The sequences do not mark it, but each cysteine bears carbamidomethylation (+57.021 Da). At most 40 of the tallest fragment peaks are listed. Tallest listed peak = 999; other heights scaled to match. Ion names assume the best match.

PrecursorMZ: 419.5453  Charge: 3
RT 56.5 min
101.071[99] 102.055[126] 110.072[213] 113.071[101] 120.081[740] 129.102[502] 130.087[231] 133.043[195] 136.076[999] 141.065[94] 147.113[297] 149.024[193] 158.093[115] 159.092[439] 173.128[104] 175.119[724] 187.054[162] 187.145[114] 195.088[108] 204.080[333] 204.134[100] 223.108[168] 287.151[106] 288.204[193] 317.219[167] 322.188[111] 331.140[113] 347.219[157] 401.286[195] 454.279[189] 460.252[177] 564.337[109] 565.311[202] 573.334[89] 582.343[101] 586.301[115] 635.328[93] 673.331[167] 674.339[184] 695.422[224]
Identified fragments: {"101.07": "imm Q", "110.07": "imm H", "129.10": "y1-H2O", "130.09": "y1-NH3", "133.04": "a1", "147.11": "y1", "159.09": "imm W", "204.08": "a2", "317.22": "y3", "331.14": "int SGW", "454.28": "y4", "565.31": "y5-NH3", "582.34": "y5", "695.42": "y6"}
First choice: CASGWIQHGIK (99%)
Modifications: only the fixed ones | Explained intensity: 37% | Bonds covered: 5 of 10 | From protein: C-type lectin domain-containing protein (DPMN_194835, A0A9D4B7R8)

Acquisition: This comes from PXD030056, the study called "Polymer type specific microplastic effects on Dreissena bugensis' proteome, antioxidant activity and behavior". Sample organism: Dreissena rostriformis bugensis. Recorded for this sample: material: digestive gland. Enzymatic digestion was performed using trypsin. For these measurements the instrument was Q Exactive HF-X.